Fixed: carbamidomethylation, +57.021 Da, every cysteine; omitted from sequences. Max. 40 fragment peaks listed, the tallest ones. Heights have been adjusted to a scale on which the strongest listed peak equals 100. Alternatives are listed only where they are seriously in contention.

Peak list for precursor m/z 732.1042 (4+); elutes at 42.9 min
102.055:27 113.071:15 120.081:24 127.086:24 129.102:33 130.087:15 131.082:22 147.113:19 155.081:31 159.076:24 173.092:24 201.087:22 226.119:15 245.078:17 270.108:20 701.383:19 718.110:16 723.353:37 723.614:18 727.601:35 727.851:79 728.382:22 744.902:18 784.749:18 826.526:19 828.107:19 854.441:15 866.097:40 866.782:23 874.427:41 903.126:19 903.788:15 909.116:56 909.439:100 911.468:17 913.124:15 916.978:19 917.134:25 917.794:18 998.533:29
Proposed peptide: [+42.0106]-GTEDEVEKYSESVKEAQEKLEQAEK (confidence 0.60); or something unlisted (confidence 0.40)
Measured neutral mass: 2924.388 Da
Assigned peaks: 102.055 [E immonium]; 129.102 [y1-H2O]; 130.087 [y1-NH3]; 147.113 [y1]; 173.092 [a2]; 201.087 [b2]; 727.601 [p-H2O^4+]; 727.851 [p-NH3^4+]; 784.749 [y20^3+]; 866.097 [y22^3+]; 909.116 [y23^3+]; 916.978 [y16^2+]

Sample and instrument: The sample originates from Homo sapiens. Proteins were subjected to digestion with trypsin. Peptides were fragmented with HCD.